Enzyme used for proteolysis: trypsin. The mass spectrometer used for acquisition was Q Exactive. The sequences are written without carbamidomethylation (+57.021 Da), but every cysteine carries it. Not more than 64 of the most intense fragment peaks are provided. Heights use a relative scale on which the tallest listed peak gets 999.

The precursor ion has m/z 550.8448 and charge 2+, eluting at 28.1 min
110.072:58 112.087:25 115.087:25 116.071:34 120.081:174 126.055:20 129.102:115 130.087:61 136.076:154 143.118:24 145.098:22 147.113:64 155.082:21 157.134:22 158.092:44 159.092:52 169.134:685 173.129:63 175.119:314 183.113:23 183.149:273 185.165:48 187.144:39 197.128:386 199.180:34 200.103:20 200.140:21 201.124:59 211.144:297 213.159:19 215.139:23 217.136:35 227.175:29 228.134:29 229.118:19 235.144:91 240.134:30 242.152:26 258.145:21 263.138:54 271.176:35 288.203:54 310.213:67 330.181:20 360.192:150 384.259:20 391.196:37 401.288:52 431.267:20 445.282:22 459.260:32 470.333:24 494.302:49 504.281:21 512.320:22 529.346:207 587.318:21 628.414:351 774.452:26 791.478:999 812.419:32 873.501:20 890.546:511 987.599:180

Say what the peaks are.
m/z 175.119: y1
m/z 288.203: y2
m/z 401.288: y3
m/z 529.346: y4
m/z 628.414: y5
m/z 791.478: y6
m/z 890.546: y7
m/z 987.599: y8
m/z 494.302: y8(2+)
m/z 211.144: b2
m/z 310.213: b3
m/z 158.092: y1-NH3
m/z 271.176: y2-NH3
m/z 384.259: y3-NH3
m/z 512.320: y4-NH3
m/z 774.452: y6-NH3
m/z 183.149: a2
m/z 169.134: PV-CO internal
m/z 197.128: PV internal
m/z 199.180: IL-CO internal
m/z 200.140: VQ-CO internal
m/z 227.175: IL internal
m/z 228.134: VQ internal
m/z 235.144: VY-CO internal
m/z 242.152: QI internal
m/z 263.138: VY internal
m/z 360.192: PVY internal
m/z 391.196: YVQ internal
m/z 459.260: PVYV internal
m/z 504.281: YVQI internal
m/z 587.318: PVYVQ internal
m/z 112.087: immonium R-NH3
m/z 136.076: immonium Y

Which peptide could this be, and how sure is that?
LPVYVQILR
Match probability: 99%

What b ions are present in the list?
b2 and b3.

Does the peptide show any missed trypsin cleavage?
Zero.

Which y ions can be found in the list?
y1, y2, y3, y4, y5, y6, y7 and y8.

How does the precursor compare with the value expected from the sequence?
The deviation from the calculated m/z of 550.8450 is -0.3 ppm.